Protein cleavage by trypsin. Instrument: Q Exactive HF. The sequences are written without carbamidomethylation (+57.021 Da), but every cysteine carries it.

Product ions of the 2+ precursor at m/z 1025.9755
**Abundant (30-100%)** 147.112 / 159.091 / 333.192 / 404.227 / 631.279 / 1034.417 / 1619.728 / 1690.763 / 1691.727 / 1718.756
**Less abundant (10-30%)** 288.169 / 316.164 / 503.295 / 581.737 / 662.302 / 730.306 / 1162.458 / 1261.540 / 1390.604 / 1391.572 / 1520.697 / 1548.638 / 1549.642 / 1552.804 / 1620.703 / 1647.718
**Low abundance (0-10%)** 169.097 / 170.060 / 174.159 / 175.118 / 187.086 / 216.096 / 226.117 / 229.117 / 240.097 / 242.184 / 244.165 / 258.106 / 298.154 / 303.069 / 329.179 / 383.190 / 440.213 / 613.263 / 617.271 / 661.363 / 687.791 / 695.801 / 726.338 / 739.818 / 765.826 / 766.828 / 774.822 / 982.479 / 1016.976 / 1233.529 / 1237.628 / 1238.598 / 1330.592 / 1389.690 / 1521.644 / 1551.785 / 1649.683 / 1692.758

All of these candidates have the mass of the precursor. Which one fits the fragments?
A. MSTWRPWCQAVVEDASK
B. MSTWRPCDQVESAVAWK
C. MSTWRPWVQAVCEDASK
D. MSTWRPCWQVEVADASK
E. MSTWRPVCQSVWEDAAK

(B)
A count of matched b and y ions gives 4 for A, 17 for B, 2 for C, 4 for D and 5 for E.

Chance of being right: 0.99
Labelled peaks: 147.112 y1; 159.091 W immonium; 229.117 int(VE); 316.164 y2-NH3; 329.179 int(SAVA); 333.192 y2; 404.227 y3; 503.295 y4; 581.737 b9++; 631.279 b10++; 661.363 y6; 662.302 b5; 695.801 b11++; 730.306 b12-H2O++; 765.826 b13-H2O++; 774.822 b13++; 1016.976 p-H2O++; 1034.417 b8; 1162.458 b9; 1261.540 b10; 1390.604 b11; 1548.638 b13; 1549.642 b13 isotope; 1619.728 a14; 1647.718 b14; 1690.763 a15; 1718.756 b15